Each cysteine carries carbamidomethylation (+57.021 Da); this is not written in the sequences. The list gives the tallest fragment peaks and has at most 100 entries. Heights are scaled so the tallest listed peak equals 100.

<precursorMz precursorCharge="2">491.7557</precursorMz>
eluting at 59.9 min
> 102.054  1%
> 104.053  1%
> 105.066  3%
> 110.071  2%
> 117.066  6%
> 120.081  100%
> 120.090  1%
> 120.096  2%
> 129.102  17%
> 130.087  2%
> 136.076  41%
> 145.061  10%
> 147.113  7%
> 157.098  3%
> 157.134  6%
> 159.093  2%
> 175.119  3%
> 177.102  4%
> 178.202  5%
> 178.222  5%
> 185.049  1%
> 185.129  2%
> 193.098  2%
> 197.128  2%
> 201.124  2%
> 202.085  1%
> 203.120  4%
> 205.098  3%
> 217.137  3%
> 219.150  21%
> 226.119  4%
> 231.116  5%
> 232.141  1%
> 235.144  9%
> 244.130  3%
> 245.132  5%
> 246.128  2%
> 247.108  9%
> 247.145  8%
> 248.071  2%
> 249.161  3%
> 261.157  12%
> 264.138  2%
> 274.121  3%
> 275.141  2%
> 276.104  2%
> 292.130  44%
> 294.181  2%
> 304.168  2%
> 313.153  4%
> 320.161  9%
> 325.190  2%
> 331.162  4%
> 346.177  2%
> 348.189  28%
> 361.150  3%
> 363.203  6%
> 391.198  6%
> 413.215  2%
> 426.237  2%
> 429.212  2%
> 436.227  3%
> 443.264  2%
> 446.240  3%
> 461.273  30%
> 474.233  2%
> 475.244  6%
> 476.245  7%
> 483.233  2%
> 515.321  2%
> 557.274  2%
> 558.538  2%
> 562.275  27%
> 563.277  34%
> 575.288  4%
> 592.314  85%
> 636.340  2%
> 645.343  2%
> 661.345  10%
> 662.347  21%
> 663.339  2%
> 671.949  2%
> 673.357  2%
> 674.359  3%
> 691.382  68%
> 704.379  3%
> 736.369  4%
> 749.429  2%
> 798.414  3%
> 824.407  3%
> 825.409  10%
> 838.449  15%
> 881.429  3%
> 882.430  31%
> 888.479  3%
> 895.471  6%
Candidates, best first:
1. SGFVMLSNK: 99%
PTMs: none; Precursor error: +1.5 ppm
Fragment ions: 104.053 [imm. M]; 117.066 [a2]; 120.081 [imm. F]; 129.102 [y1-H2O]; 130.087 [y1-NH3]; 145.061 [b2]; 147.113 [y1]; 177.102 [internal GF-CO]; 201.124 [internal LS]; 203.120 [internal VM-CO]; 205.098 [internal GF]; 217.137 [internal ML-CO]; 219.150 [internal FV-CO]; 231.116 [internal VM]; 244.130 [y2-NH3]; 245.132 [internal ML]; 247.145 [internal FV]; 261.157 [y2]; 264.138 [a3]; 274.121 [b3-H2O]; 292.130 [b3]; 304.168 [internal GFV]; 331.162 [y3-NH3]; 348.189 [y3]; 363.203 [a4]; 391.198 [b4]; 443.264 [y4-H2O]; 461.273 [y4]; 575.288 [y5-NH3]; 592.314 [y5]; 674.359 [y6-NH3]; 691.382 [y6]; 838.449 [y7]; 895.471 [y8]
Likely also present: VGYVSGWGR, charge 2, m/z 490.75; its peaks: 157.098 [b2]; 175.119 [y1]; 232.141 [y2]; 320.161 [b3]; 475.244 [y4]; 562.275 [y5]; 661.345 [y6]; 824.407 [y7]; 881.429 [y8]

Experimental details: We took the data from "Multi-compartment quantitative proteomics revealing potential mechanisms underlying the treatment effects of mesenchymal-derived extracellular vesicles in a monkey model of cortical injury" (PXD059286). The sample under study is from Macaca mulatta. Sample conditions: material: depleted plasma; health: cortical injury of primary motor cortex; time: 14 days after injury (before second infusion). For digestion, trypsin was used. Peptides were fragmented with HCD and the spectra were recorded on Orbitrap Fusion Lumos.